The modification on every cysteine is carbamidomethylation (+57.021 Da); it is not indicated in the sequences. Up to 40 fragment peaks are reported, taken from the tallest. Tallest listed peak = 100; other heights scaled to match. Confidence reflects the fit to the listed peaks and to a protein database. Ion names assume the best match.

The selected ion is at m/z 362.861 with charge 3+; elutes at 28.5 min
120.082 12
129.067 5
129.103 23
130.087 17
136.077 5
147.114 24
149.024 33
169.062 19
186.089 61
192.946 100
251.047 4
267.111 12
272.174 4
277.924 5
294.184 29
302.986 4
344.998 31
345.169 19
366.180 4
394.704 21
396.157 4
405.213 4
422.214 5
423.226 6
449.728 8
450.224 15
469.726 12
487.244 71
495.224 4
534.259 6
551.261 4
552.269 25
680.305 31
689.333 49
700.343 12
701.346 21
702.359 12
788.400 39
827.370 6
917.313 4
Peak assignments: imm. F 120.082, y1-18 129.103, y1-17 130.087, y1 147.114, internal GQ 186.089, internal HE 267.111, y2 294.184, y5^2 345.169, internal VHE 366.180, y6^2 394.704, internal HEE 396.157, y3-18 405.213, y3 423.226, y7-18^2 449.728, y7-17^2 450.224, y8^2 487.244, internal VHEE 495.224, y4-18 534.259, y4 552.269, y5 689.333, y6 788.400
Call: IGQVHEEFK, 99%
Molecular formula: C49H75N13O15
Matched intensity: 59%
From protein: F-BAR domain only protein 1 (FCHO1, O14526)
Taxon: Homo sapiens
Precursor neutral mass: 1085.561 Da

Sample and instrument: Sample species: Homo sapiens. Precursor fragmentation: HCD.